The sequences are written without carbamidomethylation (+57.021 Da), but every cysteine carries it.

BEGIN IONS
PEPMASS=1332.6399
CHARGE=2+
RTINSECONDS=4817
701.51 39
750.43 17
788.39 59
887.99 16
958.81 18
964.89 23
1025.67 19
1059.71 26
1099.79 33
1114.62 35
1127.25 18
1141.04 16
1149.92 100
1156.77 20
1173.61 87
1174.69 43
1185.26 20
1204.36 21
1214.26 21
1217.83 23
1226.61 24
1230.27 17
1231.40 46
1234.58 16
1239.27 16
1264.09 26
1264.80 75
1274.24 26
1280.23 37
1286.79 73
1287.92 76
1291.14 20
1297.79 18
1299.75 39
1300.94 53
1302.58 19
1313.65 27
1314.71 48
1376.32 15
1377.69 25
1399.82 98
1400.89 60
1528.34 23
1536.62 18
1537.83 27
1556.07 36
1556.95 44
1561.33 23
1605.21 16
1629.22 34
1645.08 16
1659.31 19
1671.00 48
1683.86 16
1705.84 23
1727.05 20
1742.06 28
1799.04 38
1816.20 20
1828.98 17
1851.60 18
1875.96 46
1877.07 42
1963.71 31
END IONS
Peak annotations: 701.51 (y7), 788.39 (y8), 958.81 (y10), 1059.71 (y11), 1173.61 (y12), 1286.79 (y13), 1399.82 (y14), 1556.07 (y16), 1671.00 (y17), 1742.06 (y18), 1799.04 (y19), 1239.27 (y25 2+), 1264.80 (b13), 1377.69 (b14), 1705.84 (b17), 1875.96 (b19), 1156.77 (y12-NH3), 1174.69 (y12 iso1), 1400.89 (y14 iso1), 1877.07 (b19 iso1)
Match: DAAYAMELGADGVLLNTAVSGADDPVK at M+1
Posterior probability: 90%
Modifications: none | Elemental formula: C114H183N29O42S | Explained intensity: 43% | Cleavages seen: 12 of 26 | Source protein: Thiazole synthase (thiG, O31618) | Residues: 192-218 | Organism: Bacillus subtilis | Residues whose order the peaks leave open: D1-A2, A3-L8, G12-V13, A18-V19, G21-K27

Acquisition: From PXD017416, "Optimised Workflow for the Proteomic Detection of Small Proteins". In terms of species, the sample is from Bacillus subtilis subsp. subtilis str. 168. Recorded for this sample: strain: 168 trp+; material: cells (intracellular proteins); extract: Lys-C digest; method: LTQ Orbitrap Elite, CID. Fragmented using CID. MS2 resolution: low (0.5 m/z tolerance).